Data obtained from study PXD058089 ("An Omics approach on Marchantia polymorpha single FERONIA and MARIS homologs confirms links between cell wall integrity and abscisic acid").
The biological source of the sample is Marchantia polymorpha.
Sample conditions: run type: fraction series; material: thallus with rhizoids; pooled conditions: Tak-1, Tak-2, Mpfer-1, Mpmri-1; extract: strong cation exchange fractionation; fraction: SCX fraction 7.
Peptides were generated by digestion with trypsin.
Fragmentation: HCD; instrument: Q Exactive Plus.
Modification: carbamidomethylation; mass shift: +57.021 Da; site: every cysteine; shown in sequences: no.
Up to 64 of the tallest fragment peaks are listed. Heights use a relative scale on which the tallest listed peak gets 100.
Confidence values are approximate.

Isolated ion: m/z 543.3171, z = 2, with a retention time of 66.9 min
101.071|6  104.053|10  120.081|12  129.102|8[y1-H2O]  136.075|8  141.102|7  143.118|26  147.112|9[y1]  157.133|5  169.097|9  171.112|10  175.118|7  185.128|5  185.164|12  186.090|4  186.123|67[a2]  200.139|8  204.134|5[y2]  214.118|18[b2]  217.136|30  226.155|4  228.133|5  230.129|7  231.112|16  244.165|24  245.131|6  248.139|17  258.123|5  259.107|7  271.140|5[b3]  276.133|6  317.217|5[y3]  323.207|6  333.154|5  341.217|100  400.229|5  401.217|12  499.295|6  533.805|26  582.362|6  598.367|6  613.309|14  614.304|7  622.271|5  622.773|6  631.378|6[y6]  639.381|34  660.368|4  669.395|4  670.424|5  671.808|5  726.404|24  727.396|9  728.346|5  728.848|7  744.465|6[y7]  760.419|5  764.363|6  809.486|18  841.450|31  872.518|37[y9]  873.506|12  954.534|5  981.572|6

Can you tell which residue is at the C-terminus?
K, lysine.

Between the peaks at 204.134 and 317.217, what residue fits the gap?
Observed 113.083, residue mass 113.084, matched to leucine or isoleucine (L/I).

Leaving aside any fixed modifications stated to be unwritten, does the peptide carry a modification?
No.

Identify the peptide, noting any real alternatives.
NVGAINSLIGK
Reliability: 95%
Likely interfering peptide: QFGIGGALPPK (2+, m/z 542.81): y2 244.165, b2 276.133, b3 333.154, y3 341.217, y6 582.362, y7 639.381, y9 809.486, b9 841.450